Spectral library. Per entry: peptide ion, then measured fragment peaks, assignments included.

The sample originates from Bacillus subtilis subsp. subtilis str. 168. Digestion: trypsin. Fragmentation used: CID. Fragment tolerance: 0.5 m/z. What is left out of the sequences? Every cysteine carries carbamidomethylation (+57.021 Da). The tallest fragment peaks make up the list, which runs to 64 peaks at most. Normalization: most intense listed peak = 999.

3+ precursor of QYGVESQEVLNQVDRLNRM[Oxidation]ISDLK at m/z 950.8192
491.2 101
599.5 37
631.6 68
673.5 28
674.5 31
758.8 31
786.4 38
787.5 65
804.5 37
818.7 28
834.9 34
851.8 35
854.1 39
858.7 84
859.8 44
864.0 37
878.5 22 y7
896.7 26
898.6 25
902.3 90 b23(3+) or y23-18(3+)
903.1 24
906.5 32
908.5 43
916.8 35
918.0 105
919.1 28
921.5 23
924.0 999
929.8 203 b16(2+)
932.7 72
933.6 75
934.2 41
939.3 417
940.1 42
965.6 41 y16(2+)
1029.9 30
1030.8 44
1072.8 26
1073.8 58
1094.5 37
1106.0 31
1109.4 29
1128.9 28
1137.8 252 y19(2+)
1138.9 35
1151.1 39
1170.2 24
1170.8 38
1193.4 80 y20-18(2+) or y20-17(2+)
1202.1 162 y20(2+)
1202.8 79
1230.7 28
1248.7 45
1256.0 143
1264.5 44
1280.2 114 y22(2+)
1280.9 128
1287.9 564
1288.8 105
1295.0 131
1296.0 250 b22(2+)
1296.8 156
1344.4 85
1353.3 32
Confidence: 0.99

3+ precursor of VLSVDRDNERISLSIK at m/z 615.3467
409.0 77
484.5 42
500.3 56
514.3 43 b5
520.1 85
521.6 47
530.5 411 y9(2+)
531.4 39
548.5 67
579.2 52
581.8 38
582.7 55
593.0 91 b10(2+)
594.2 78
597.4 101
598.5 44
602.2 60
604.1 84
605.6 243
606.6 67
657.0 73
658.1 49
666.1 334 y11(2+)
686.6 43
693.2 45
714.8 41
735.8 57
749.6 135 b13(2+)
753.0 43
757.8 50
758.6 74
770.1 41
772.9 51 y13(2+)
778.4 52
779.4 85
784.2 343 b14-18(2+)
785.4 337
786.5 103
793.1 927 b14(2+)
794.0 165
796.5 52
799.7 41
802.6 43
808.0 334
809.1 68
816.7 478 y14(2+) or y7
817.6 103
826.6 110
828.8 49
834.7 82
835.7 554
836.5 155
840.5 144 b15-18(2+)
841.2 127
849.7 999 b15(2+)
850.6 188
858.5 203
859.6 51
864.3 45
873.2 127 y15(2+)
925.6 59
931.5 47
999.6 53
1028.6 47 b9
Confidence: 0.99

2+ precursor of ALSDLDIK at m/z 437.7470
157.1 107 a2
185.1 120 b2
242.3 11
260.2 80 y2
272.3 25 b3
300.3 13
337.0 11
345.8 15
371.3 13
375.3 11
387.4 14
393.2 11
402.6 15
408.7 11
410.4 17
415.1 11
418.3 16
419.4 47
420.5 24
421.3 11
426.5 24
428.8 999 precursor-18(2+)
429.8 16
462.6 11
469.0 13
486.2 11
488.5 10
490.9 14
496.5 32
501.8 54
502.6 10
597.4 46 b6-18
599.4 11
603.6 36 y5
604.5 13 y5 13C
615.3 61 b6
616.5 26 b6 13C
622.9 13
646.5 19
672.5 10
677.6 14
690.4 806 y6
691.5 101 y6 13C
728.5 15
Confidence: 0.99

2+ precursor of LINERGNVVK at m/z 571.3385
199.1 117 a2
227.1 57 b2
228.1 36
246.1 112 y2
378.3 33
383.6 47
392.1 34
426.3 80
433.2 43
434.8 304
440.3 84
441.7 55
448.9 171 b8(2+)
449.9 34
458.4 263 y8(2+)
470.3 39 b4
476.0 72
484.2 77
484.8 47
499.1 43
514.9 173 y9(2+)
516.3 50 y5
536.4 29
553.2 59
554.1 157
555.2 50
556.0 72
561.6 95
562.6 404 precursor-18(2+)
563.3 94
626.5 56 b5
670.3 89
672.4 173 y6
673.5 55 y6 13C
687.5 34
717.4 29
726.6 182
727.7 44
766.4 34
769.6 63
770.5 32
783.4 142 y7-18
784.5 60
791.0 47
797.4 130 b7
798.4 65 b7 13C
801.5 38 y7
868.5 106 a8
882.5 79
883.5 44
892.6 42
896.5 758 b8
897.5 278
898.5 121
899.5 35
915.5 295 y8
916.6 93 y8 13C
946.5 29
967.6 72 a9
968.6 49
995.6 999 b9
996.6 482 b9 13C
1013.6 54
1014.6 51
Confidence: 0.99

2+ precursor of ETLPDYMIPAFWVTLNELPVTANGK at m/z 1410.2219
490.3 49 y5
669.5 38
686.6 186 y7
687.4 44
701.4 44 b6-18
702.4 44
713.3 25
719.4 34 b6
749.5 30
814.4 56
816.5 31
832.5 97 b7-18
833.2 34
850.4 40 b7
871.7 24
917.7 27
926.6 27
935.5 30 a8
936.7 38
945.5 181 b8-18
963.6 55 b8
1007.8 47
1042.7 74 y10
1043.8 29 y10 13C
1046.6 29
1093.6 25
1155.7 41 y11
1233.8 28
1239.2 145
1256.9 137 y12
1257.8 152
1278.8 34 b11
1279.8 44
1286.9 31
1299.9 25
1317.2 43
1338.0 29
1355.9 97 y13
1356.9 49 y13 13C
1367.6 69
1393.1 53
1542.0 150 y14
1543.0 88 y14 13C
1564.2 41
1645.9 24
1646.9 32 b14-18
1689.1 28 y15
1689.9 47
1710.1 26
1760.1 38
1761.1 39
1778.2 24 b15
1792.1 33
1803.9 31
1839.2 24 y17-18
1840.2 30
1841.1 26
1857.1 999 y17
1858.2 782 y17 13C
1859.4 33
1892.3 38
1902.1 24
1970.1 83 y18
1971.3 67
Confidence: 0.99

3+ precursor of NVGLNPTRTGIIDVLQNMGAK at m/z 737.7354
506.0 74
520.4 188 y5
545.2 68
548.5 76
553.7 64
562.5 159 b11(2+)
619.0 233 b12(2+)
648.4 299 y6
649.5 48 y6 13C
669.4 68
676.4 248 b13(2+)
677.1 104
684.6 93
685.6 272
703.1 56
711.9 70
717.4 165
719.4 52
720.5 140
725.9 242 b14(2+)
726.5 217
728.7 60
761.5 334 y7
762.6 93 y7 13C
773.6 59
782.4 167 b15(2+)
783.2 138
834.6 44 b8-18
838.3 47
845.8 56
846.9 220 b16(2+)
849.7 48
854.6 50
857.7 404 y16(2+)
858.6 73
860.6 99 y8
875.2 59
885.6 58
904.0 67
906.6 48
912.8 126
914.7 326 y17(2+)
915.7 59
922.8 73
951.0 66
954.1 51
969.2 197 b18(2+)
970.3 63
971.7 89
975.7 205 y9
976.7 105 y9 13C
977.7 49
991.4 220
992.2 149
998.0 108 b19(2+)
999.9 999 y19(2+)
1000.7 111
1011.0 53
1024.9 57
1033.5 236 b20(2+)
1088.7 83 y10
1089.7 57 y10 13C
1123.9 96 b11
1125.8 71
Confidence: 0.99